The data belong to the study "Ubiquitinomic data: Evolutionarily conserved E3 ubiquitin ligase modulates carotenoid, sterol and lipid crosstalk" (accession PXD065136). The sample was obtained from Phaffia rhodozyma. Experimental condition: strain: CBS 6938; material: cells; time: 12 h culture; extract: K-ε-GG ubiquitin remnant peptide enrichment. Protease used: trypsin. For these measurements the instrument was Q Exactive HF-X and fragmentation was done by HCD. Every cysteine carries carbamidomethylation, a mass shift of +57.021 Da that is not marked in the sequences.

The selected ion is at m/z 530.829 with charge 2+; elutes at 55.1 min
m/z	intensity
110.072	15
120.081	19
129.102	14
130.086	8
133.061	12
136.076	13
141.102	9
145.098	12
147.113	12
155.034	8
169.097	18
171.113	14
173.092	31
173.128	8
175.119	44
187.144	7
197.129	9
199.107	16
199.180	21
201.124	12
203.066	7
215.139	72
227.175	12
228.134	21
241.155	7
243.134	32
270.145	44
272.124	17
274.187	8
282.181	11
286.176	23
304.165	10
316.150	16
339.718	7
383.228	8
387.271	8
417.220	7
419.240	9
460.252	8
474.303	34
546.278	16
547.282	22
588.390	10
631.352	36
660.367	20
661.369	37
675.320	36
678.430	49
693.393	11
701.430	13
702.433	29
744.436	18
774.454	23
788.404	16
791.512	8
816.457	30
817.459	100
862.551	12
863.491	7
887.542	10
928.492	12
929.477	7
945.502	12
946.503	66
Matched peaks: y1 +K (147.113); y6 (678.430); y6 2+ (339.718); y7 +L (791.512); y8 +A (862.551); b2 +TP (199.107); b3 +A (270.145); b4 +L (383.228); y1-H2O (129.102); y1-NH3 (130.086); a2 (171.113); imm H (110.072)
Match: TPALPLAHIK
Estimated probability: 90%
Other contenders: -
Modifications: none | Chemical formula: C50H85N13O12 | Calculated monoisotopic mass: 1059.6441 Da | Matched intensity: 16% | Backbone bonds with an ion: 4 of 9 | Protein: Sec63-domain-containing protein (A0A0F7SMR1) | Location: 129-138 | Species: Phaffia rhodozyma | Observed mass: 1059.643 Da | Order not shown by the fragments: T1-P2, P5-I9
Looks chimeric with: TALLLSPSTR [z=2] - b2 (173.092); y1 (175.119); b3 (286.176); y4 (460.252); y5 (547.282); y6 (660.367)